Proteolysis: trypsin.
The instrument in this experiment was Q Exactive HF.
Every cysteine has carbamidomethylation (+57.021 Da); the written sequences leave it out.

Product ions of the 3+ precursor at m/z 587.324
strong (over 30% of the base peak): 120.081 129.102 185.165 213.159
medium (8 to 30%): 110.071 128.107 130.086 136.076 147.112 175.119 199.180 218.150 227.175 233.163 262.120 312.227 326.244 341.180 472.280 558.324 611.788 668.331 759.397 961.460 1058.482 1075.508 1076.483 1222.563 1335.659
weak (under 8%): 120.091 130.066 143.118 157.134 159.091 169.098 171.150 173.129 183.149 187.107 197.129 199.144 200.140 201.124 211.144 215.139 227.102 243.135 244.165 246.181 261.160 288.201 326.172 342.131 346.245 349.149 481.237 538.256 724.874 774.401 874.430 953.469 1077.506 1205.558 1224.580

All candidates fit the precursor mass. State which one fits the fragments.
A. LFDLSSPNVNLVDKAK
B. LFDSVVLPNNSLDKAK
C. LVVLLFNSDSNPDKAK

Candidate C, LVVLLFNSDSNPDKAK. b and y ions matched to peaks: 5 for A, 4 for B and 18 for C.

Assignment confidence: confident
Peak labels: 120.08 is imm(F); 129.10 is y(1)-H2O; 130.09 is y(1)-NH3; 147.11 is y(1); 171.15 is internal VV-CO; 185.17 is a(2); 199.14 is internal VV; 199.18 is internal LL-CO; 200.14 is y(2)-H2O; 201.12 is y(2)-NH3; 213.16 is b(2); 218.15 is y(2); 227.18 is internal LL; 233.16 is internal LF-CO; 261.16 is internal LF; 262.12 is internal FN; 312.23 is b(3); 326.24 is internal VLL; 341.18 is internal PDK; 346.25 is y(3); 349.15 is internal FNS; 481.24 is y(9)++; 538.26 is y(10)++; 558.32 is y(5); 611.79 is y(11)++; 668.33 is y(12)++; 724.87 is y(13)++; 759.40 is y(7); 774.40 is y(14)++; 874.43 is y(8); 961.46 is y(9); 1058.48 is y(10)-NH3; 1075.51 is y(10); 1205.56 is y(11)-NH3; 1222.56 is y(11); 1335.66 is y(12)